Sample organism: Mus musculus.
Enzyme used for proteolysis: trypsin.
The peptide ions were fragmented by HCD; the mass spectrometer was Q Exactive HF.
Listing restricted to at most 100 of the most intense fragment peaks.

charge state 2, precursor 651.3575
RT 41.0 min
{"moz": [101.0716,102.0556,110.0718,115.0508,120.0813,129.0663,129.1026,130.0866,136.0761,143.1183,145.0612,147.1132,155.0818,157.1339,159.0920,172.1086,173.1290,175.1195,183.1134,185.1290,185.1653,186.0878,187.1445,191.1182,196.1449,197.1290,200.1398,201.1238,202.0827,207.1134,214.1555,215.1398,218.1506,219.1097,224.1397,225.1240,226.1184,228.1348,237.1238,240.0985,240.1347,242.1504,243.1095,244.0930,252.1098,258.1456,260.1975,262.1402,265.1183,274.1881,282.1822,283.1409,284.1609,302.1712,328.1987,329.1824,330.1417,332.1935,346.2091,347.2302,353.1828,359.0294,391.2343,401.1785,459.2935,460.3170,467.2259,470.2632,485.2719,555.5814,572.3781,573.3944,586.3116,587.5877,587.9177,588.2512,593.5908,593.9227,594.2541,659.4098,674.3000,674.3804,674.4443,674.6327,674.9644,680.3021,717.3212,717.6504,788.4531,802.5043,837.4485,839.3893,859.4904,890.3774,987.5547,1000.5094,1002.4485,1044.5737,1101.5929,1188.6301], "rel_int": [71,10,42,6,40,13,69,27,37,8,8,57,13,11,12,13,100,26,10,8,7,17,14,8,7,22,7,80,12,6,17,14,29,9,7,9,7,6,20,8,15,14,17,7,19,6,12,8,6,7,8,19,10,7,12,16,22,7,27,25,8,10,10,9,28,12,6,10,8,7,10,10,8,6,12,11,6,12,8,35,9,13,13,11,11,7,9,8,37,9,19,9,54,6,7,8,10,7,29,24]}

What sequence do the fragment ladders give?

Precursor (2+) at m/z 651.3575: neutral mass 1300.700 Da.

The y-ion series, read from the C-terminus, with a start of 19.018 (water plus a proton):
y1 147.1132: +128.0954 = K
y2 218.1506: +71.0374 = A
y3 346.2091: +128.0585 = Q
y4 459.2935: +113.0844 = L/I
y5 572.3781: +113.0846 = L/I
y6 659.4098: +87.0317 = S
y7 788.4531: +129.0433 = E
y8 859.4904: +71.0373 = A
y9 987.5547: +128.0643 = Q
y10 1044.5737: +57.0190 = G
y11 1101.5929: +57.0192 = G
y12 1188.6301: +87.0372 = S
Step from the final y ion to the whole peptide (MH+): 113.08 = L/I

Here is the b series, read from the N-terminus and starting from a proton (1.007):
b2 201.1238: +200.1165 = tentatively L/I + S, or T + V, order unknown
b3 258.1456: +57.0218 = G

We match the spectrum to ISGGQAESLLQAK, calculated mass 1300.699 Da. Caveat: nothing in these steps tells L from I.

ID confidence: 99%
Annotated peaks: Q immonium (101.0716); E immonium (102.0556); y1-H2O (129.1026); y1-NH3 (130.0866); y1 (147.1132); a2 (173.1290); b2-H2O (183.1134); y2-H2O (200.1398); b2 (201.1238); int. SGG (202.0827); y2 (218.1506); b3-H2O (240.1347); int. GGQ (243.1095); b3 (258.1456); y3-H2O (328.1987); y3-NH3 (329.1824); int. SGGQ (330.1417); y3 (346.2091); y4 (459.2935); y9-H2O^2 (485.2719); y5 (572.3781); y6 (659.4098); y7 (788.4531); y8 (859.4904); y9 (987.5547); y10 (1044.5737); y11 (1101.5929); y12 (1188.6301)